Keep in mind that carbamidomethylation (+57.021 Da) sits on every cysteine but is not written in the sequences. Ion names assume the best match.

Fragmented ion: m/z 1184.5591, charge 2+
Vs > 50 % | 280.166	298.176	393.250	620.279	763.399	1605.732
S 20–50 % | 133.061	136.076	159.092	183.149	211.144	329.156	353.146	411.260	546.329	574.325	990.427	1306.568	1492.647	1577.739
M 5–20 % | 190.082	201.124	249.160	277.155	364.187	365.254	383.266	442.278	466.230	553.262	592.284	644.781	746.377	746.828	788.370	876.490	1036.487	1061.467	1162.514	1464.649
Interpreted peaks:
y1 133.061
y2 190.082
y3 353.146
y4 466.230
y5 553.262
y7 763.399
y8 876.490
b3 329.156
b5 620.279
b7 788.370
b9 990.427
b10 1061.467
b11 1162.514
b13 1306.568
b14 1492.647
b14++ 746.828
b15 1605.732
y7-NH3 746.377
b13-H2O++ 644.781
a5 592.284
a14 1464.649
a15 1577.739
internal LP-CO 183.149
internal LS 201.124
internal LP 211.144
internal LY-CO 249.160
internal LY 277.155
internal PLS-H2O 280.166
internal PLS 298.176
internal SLY 364.187
internal LPLS 411.260
internal PLSLY 574.325
imm Y 136.076
imm W 159.092
Proposed sequence: RGDYQPASDATSGWLPLSLYGN (very high)
Formula: C105H154N28O35
Theoretical neutral mass: 2367.1131 Da
Intensity explained: 87%
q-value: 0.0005
Precursor neutral mass: 2367.104 Da
Termini: one end was not made by the enzyme
Order not fixed by the main ion series: R1-D3, Y4-Q5, P6-A7, S8-D9, S12-G13, P16-L17

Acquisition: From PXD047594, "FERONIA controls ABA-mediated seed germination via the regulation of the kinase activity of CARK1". Sample source (organism): Arabidopsis thaliana. Recorded for this sample: material: immunoprecipitated protein; extract: immunoprecipitation, tryptic digest. The digest was prepared with trypsin. The mass spectrometer used was Q Exactive HF, with HCD as the fragmentation method.